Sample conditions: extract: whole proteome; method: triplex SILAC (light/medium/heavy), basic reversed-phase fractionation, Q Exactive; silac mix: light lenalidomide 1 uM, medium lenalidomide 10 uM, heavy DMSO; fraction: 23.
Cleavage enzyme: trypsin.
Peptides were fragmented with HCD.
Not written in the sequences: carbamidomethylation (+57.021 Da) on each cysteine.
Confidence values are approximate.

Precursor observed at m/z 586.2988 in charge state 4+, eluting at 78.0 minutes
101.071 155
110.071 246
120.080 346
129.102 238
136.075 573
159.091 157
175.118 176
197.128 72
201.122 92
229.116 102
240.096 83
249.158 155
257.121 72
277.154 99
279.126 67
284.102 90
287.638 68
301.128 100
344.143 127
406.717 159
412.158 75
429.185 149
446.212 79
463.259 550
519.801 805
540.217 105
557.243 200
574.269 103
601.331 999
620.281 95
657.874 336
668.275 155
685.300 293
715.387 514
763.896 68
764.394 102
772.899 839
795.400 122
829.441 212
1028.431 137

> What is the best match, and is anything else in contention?
#1 WNQQQLDDLYLIAICHRR: 0.99

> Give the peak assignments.
y1 = 175.12; y6 2+ = 406.72; y7 2+ = 463.26; y8 2+ = 519.80; y9 2+ = 601.33; y10 2+ = 657.87; y11 2+ = 715.39; y12 2+ = 772.90; y13 2+ = 829.44; b2 = 301.13; b3 = 429.19; b4 = 557.24; b5 = 685.30; b8 = 1028.43; y6-NH3 = 795.40; y12-H2O 2+ = 763.90; y12-NH3 2+ = 764.39; b2-NH3 = 284.10; b3-NH3 = 412.16; b4-NH3 = 540.22; b5-NH3 = 668.28; LD-CO internal = 201.12; LD internal = 229.12; LY-CO internal = 249.16; QQ internal = 257.12; LY internal = 277.15; LDD internal = 344.14; immonium Q = 101.07; immonium H = 110.07; immonium Y = 136.08; immonium W = 159.09

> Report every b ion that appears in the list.
b2, b3, b4, b5 and b8.

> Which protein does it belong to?
m7GpppX diphosphatase (DCPS, Q96C86), residues 208 to 225.

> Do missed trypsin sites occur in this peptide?
1 (after R17).

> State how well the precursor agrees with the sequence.
By calculation the m/z is 586.3010, which means an error of -3.8 ppm.